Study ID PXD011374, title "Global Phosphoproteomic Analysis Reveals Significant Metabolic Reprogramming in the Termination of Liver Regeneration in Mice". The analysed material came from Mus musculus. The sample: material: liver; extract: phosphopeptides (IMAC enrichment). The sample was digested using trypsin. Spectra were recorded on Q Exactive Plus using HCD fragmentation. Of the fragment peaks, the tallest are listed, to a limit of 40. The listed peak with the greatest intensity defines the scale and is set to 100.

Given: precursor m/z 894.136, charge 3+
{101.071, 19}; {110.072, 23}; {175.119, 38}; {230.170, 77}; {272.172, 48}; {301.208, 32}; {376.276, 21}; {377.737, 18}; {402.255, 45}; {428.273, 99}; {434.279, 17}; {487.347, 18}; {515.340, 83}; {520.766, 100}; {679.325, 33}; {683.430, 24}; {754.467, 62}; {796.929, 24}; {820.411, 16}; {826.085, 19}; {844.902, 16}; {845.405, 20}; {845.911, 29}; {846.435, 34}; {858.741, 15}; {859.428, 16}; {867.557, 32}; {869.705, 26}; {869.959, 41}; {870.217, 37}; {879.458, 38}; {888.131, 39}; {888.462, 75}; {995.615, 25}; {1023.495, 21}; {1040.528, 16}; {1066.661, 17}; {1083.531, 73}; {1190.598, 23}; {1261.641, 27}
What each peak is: 175.119 [y1], 272.172 [y2], 428.273 [y3], 1040.528 [y10], 520.766 [y10^2], 679.325 [y13^2], 1083.531 [y21^2], 1190.598 [y23^2], 301.208 [b1], 402.255 [b2], 515.340 [b3], 683.430 [b5], 754.467 [b6], 867.557 [b7], 995.615 [b8], 1023.495 [y10-NH3], 487.347 [a3], 888.131 [precursor-H2O^3], 888.462 [precursor-NH3^3], 101.071 [imm Q], 230.170 [whole tag]
Assignment: (tmt)-ATIPAALQAQESTEGPGTGQDRPR
Probability correct: 99%
PTMs: a TMT 6/10/11-plex tag on the N-terminus; Intensity explained: 68%; Cleavages seen: 12 of 23; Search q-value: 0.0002; Measured neutral mass: 2679.386 Da; Order taken from the database: P4-A5, A9-E11, S12-E14, G15-D21